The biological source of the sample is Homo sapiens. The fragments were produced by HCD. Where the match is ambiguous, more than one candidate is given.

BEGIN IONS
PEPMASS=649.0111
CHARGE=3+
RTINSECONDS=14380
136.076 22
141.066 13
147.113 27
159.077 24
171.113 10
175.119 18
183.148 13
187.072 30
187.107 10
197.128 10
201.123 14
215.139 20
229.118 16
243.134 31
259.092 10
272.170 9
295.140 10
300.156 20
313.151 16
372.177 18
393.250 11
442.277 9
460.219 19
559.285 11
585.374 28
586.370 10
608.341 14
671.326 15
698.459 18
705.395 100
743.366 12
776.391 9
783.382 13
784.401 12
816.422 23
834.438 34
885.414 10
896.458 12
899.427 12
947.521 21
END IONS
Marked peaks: 705.395 y6, 834.438 y7, 243.134 internal EL, 187.072 b2, 147.113 y1, 159.077 a2, 816.422 y7-H2O, 947.521 y8, 215.139 internal EL-CO, 300.156 b3, 460.219 internal PSQF, 372.177 internal ELE, 313.151 internal PSQ, 229.118 internal LD, 671.326 b6, 608.341 y5, 201.123 internal LD-CO, 393.250 y3, 559.285 internal PSQFV, 259.092 internal EE, 295.140 internal PSQ-H2O, 197.128 y3++
Proposed peptide: GELEEILDVIEPSQFVK
Chance of being right: 99%
Modified residues: none | Formula: C88H141N19O30 | Calculated monoisotopic mass: 1944.0092 Da | Error: +1.2 ppm | Explained intensity: 67% | Bonds covered: 9 of 16 | Source protein: Serine/threonine-protein phosphatase 2A 56 kDa regulatory subunit epsilon isoform (PPP2R5E, Q16537) | Residues: 323-339 | Observed mass: 1944.011 Da